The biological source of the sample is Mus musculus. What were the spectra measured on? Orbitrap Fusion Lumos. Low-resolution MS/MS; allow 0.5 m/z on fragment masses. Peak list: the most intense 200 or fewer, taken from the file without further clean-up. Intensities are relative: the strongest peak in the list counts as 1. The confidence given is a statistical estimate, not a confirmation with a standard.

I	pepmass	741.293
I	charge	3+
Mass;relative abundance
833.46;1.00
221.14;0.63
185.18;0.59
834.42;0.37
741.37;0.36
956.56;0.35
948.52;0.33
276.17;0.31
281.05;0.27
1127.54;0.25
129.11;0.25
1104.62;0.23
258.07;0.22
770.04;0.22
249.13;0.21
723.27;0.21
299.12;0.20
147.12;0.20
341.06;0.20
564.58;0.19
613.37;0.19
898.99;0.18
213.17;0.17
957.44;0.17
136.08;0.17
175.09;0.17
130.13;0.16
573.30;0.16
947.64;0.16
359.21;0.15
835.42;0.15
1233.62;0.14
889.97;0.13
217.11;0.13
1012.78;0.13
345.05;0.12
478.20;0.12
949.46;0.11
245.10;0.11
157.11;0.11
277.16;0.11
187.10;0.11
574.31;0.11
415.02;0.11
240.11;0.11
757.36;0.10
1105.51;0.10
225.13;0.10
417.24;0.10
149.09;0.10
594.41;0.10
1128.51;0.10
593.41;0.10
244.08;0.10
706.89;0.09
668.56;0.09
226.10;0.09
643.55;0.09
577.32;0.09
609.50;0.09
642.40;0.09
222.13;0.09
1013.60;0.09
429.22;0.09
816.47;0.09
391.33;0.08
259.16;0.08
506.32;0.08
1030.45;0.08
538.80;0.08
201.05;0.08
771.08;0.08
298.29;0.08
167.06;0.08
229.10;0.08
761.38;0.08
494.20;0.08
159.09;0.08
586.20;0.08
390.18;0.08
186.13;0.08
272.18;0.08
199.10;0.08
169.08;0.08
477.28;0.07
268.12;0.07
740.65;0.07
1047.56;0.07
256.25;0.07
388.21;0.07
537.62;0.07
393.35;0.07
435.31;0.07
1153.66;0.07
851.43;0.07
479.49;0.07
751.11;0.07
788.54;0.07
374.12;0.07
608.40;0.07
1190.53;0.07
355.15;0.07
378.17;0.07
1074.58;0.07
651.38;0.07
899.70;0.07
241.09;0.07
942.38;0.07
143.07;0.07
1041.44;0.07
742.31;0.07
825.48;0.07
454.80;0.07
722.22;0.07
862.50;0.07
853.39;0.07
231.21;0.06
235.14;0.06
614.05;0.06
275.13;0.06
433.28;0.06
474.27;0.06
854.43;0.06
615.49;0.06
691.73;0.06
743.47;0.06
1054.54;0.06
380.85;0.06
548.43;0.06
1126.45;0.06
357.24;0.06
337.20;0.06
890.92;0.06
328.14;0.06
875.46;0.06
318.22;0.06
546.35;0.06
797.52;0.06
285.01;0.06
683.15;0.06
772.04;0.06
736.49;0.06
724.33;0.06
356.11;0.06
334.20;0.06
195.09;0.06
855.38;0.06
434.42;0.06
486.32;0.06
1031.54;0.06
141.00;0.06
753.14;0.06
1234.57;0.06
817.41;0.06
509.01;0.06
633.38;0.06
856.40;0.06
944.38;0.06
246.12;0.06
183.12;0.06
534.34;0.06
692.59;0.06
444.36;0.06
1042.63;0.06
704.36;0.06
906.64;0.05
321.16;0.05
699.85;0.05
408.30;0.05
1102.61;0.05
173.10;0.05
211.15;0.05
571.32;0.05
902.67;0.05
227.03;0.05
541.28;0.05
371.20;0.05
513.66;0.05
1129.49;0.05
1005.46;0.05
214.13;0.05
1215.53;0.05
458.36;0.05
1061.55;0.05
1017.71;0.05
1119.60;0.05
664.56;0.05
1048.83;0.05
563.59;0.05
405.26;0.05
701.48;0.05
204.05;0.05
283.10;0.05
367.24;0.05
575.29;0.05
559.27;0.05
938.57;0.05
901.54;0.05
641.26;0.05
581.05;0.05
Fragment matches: 147.12 = y1 +K, 276.17 = y2 +E, 391.33 = y3 +D, 478.20 = y4 +S, 593.41 = y5 +D, 722.22 = y6 +E, 851.43 = y7 +E, 1127.54 = y9 +EF, 564.58 = y9^2, 642.40 = y10^2 +R, 706.89 = y11^2 +E, 213.17 = b2 +VL, 328.14 = b3 +D, 586.20 = b5 +EE, 129.11 = y1-H2O, 258.07 = y2-H2O, 770.04 = y13-H3PO4^2, 898.99 = y15-H3PO4^2, 956.56 = y16-H3PO4^2, 185.18 = a2, 1128.51 = y9 iso1
Candidate: VLDEEGS(+79.97)EREFEEDSDEK
P(correct): 99%
Modifications: phosphorylation on S7 | Formula: C87H133N22O44P | Calculated mass: 2220.8584 Da | Bonds covered: 13 of 17 | Species: Mus musculus | Order taken from the database: V1-L2, G6-S7, E10-F11